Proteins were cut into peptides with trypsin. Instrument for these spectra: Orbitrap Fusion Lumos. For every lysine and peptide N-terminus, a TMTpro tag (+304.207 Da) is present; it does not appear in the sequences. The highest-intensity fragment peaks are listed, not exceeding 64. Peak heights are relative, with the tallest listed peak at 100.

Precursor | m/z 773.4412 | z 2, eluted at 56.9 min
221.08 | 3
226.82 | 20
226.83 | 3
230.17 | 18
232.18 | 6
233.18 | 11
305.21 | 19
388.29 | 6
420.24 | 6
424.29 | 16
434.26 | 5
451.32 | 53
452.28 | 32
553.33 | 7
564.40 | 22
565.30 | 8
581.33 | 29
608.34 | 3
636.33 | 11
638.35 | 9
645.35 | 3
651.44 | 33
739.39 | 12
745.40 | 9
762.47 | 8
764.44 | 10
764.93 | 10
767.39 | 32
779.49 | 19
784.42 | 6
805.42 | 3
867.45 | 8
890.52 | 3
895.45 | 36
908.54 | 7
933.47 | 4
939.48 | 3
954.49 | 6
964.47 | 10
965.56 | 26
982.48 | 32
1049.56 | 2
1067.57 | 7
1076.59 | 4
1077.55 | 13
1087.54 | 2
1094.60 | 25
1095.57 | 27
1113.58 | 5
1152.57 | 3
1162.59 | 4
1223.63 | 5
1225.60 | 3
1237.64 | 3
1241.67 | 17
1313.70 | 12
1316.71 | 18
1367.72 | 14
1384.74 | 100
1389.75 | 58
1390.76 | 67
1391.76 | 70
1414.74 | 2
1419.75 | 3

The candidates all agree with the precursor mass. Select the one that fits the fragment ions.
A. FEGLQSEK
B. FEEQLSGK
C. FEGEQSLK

Answer: C, FEGEQSLK. Matched b and y ions per candidate: 8 for A, 6 for B and 14 for C.

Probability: 99%
Peak assignments: 305.21 intact tag; 424.29 a1; 451.32 y1; 452.28 b1; 553.33 a2; 564.40 y2; 581.33 b2; 638.35 b3; 651.44 y3; 739.39 a4; 762.47 y4-NH3; 764.44 parent-H2O²⁺; 764.93 parent-NH3²⁺; 767.39 b4; 779.49 y4; 867.45 a5; 890.52 y5-H2O; 895.45 b5; 908.54 y5; 954.49 a6; 964.47 b6-H2O; 965.56 y6; 982.48 b6; 1067.57 a7; 1076.59 y7-H2O; 1077.55 b7-H2O; 1094.60 y7; 1095.57 b7